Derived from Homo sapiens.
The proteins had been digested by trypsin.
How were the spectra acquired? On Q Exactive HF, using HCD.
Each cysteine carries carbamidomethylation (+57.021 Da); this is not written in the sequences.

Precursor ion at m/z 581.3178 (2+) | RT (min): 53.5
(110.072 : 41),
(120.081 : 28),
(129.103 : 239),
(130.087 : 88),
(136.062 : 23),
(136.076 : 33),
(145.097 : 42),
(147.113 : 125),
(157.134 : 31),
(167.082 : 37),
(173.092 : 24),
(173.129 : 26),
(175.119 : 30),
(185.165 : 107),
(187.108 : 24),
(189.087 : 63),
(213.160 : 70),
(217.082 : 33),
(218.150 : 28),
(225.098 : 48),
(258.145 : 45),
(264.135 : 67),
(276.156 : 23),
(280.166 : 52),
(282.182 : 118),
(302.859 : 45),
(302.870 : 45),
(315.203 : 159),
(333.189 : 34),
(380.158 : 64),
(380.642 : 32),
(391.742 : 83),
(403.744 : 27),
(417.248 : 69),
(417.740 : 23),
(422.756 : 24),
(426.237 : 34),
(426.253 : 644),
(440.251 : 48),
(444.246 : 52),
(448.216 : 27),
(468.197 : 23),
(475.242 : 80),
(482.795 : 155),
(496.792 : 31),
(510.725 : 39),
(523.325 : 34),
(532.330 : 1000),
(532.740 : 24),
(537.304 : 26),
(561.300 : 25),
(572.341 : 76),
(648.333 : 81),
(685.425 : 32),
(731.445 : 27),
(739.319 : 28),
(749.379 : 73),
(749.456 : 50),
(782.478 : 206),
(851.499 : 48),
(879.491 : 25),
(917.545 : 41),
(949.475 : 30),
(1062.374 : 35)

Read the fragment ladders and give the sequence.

Precursor m/z 581.3178, charge 2+, neutral mass 1160.621 Da.

y series, C-terminal end first, starting from the mass of water plus a proton (19.018):
y1 147.113: +128.095 = K
y2 218.150: +71.037 = A
y3 315.203: +97.053 = P
y4 444.246: +129.043 = E
y5 572.341: +128.095 = K
y6 685.425: +113.084 = L/I
y7 782.478: +97.053 = P
y8 949.475: +166.997 = S(+79.97)
End of the y ladder to MH+: 212.15 = a gap (could be L/I + V, in either order)

b series read N-terminus first; origin at a proton (1.007):
b2 213.160: +212.153 = a gap (could be L/I + V, in either order)
b3 380.158: +166.998 = S(+79.97)

Partial sequence: [212.153 Da]S(+79.97)PLKEPAK. Leu and Ile weigh the same, so both are written L.

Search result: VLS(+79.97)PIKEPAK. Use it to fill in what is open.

VL accounts for the 212.153 gap (calc. 212.152).
The whole peptide comes to 1160.621 Da, against 1160.621 measured.

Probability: 99%
Assignments: 147.113 is y1, 218.150 is y2, 315.203 is y3, 444.246 is y4, 572.341 is y5, 685.425 is y6, 782.478 is y7, 391.742 is y7²⁺, 949.475 is y8, 475.242 is y8²⁺, 213.160 is b2, 380.158 is b3, 129.103 is y1-H2O, 130.087 is y1-NH3, 426.237 is y4-H2O, 851.499 is y8-H3PO4, 426.253 is y8-H3PO4²⁺, 482.795 is y9-H3PO4²⁺, 282.182 is b3-H3PO4, 749.456 is b7-H3PO4, 917.545 is b9-H3PO4, 185.165 is a2, 532.330 is precursor-H3PO4²⁺, 258.145 is internal-KE